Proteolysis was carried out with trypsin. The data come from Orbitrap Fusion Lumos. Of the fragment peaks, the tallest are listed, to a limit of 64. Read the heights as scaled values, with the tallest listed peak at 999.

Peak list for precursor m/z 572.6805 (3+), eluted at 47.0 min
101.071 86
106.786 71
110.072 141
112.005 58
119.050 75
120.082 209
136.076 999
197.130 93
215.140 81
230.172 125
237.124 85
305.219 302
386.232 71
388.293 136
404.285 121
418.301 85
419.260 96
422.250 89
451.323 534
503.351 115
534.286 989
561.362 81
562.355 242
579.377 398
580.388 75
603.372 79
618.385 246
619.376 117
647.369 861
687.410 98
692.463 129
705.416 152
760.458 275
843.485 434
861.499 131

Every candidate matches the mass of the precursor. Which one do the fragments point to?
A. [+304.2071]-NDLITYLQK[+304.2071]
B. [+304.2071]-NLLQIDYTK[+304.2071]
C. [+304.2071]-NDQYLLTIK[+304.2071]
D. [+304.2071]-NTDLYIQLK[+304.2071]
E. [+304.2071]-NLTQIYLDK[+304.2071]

A: [+304.2071]-NDLITYLQK[+304.2071].

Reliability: very high
Peaks accounted for: imm. Y 136.076 | b2 534.286 | b3 647.369 | y1 451.323 | b5-H2O 843.485 | y2 579.377 | b4 760.458 | y2-NH3 562.355 | b5 861.499 | y3 692.463 | a3 619.376 | b1 419.260 | internal-IT-H2O 197.130 | imm. Q 101.071 | internal-IT 215.140